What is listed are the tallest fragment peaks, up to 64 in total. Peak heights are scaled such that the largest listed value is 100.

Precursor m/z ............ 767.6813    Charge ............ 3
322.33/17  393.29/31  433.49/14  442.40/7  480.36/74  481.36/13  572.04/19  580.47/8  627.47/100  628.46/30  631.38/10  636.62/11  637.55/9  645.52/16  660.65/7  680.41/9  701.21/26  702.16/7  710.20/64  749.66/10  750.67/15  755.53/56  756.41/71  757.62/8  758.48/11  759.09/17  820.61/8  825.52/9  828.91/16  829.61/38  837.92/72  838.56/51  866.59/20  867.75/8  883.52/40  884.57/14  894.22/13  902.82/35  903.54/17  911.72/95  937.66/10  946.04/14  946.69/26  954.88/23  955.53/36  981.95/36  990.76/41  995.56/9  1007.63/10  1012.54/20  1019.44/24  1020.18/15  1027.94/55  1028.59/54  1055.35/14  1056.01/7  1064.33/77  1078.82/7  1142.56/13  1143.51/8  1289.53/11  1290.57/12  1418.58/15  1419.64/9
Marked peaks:
y2	322.33
y3	393.29
y7^2+	442.40
y4	480.36
y4 M+1	481.36
y9^2+	580.47
y5	627.47
y5 M+1	628.46
b11^2+	645.52
b12^2+	710.20
y6	755.53
b14-H2O^2+	828.91
b14^2+	837.92
y7-NH3	866.59
y7-NH3 M+1	867.75
y7	883.52
y7 M+1	884.57
b15^2+	911.72
b16-H2O^2+	946.04
b16^2+	954.88
b17^2+	990.76
y8-NH3	995.56
y8	1012.54
y17^2+	1027.94
b18^2+	1064.33
b10	1142.56
b10 M+1	1143.51
b11	1289.53
b12	1418.58
b12 M+1	1419.64
First choice: FVNNTNHAEDFEQQFSAFR
Posterior probability: 99%
PTMs: none
Calculated mass: 2300.0247 Da
Error: -1.1 ppm
Share of listed intensity explained: 59%
Cleavages seen: 10 of 18
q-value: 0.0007
Order taken from the database: F1-V2, N3-D10

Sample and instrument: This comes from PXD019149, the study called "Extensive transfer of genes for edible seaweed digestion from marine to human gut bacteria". This one is from Bacteroides thetaiotaomicron. The sample: strain: 3731. Protease used: trypsin. MS instrument: LTQ Orbitrap Classic | fragmentation: CID. Expect fragment mass errors of up to 0.5 m/z.